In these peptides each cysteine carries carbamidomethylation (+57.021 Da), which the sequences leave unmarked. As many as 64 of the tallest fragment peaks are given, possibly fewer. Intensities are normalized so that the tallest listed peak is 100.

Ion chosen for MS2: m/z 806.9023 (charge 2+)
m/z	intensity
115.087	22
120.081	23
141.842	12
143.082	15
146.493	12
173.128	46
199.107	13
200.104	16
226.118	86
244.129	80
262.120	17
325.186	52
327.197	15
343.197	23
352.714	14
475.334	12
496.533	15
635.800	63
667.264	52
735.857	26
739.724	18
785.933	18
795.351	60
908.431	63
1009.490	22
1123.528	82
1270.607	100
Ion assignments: a2 115.087 | imm. F 120.081 | b2 143.082 | b3-H2O 226.118 | b3 244.129 | internal FN 262.120 | b4-H2O 325.186 | b4 343.197 | y10 2+ 635.800 | y5 667.264 | y12 2+ 735.857 | y6 795.351 | y7 908.431 | y8 1009.490 | y9 1123.528 | y10 1270.607
Top candidate: AATVFNTLKNMCRS
Probability: 0.99
PTMs: only the fixed ones
Monoisotopic mass: 1611.7861 Da
Precursor mass error: +2.4 ppm
Share of listed intensity explained: 80%
From protein: Sperm equatorial segment protein 1 (SPESP1, Q6UW49)
Location: 327-340
Order not fixed by the main ion series: N10-S14

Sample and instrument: The sample material stems from Homo sapiens. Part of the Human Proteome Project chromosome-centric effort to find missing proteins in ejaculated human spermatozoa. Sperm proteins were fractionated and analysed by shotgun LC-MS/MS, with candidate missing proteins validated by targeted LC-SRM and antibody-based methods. The sample: material: ejaculated spermatozoa. Which fragmentation method? HCD.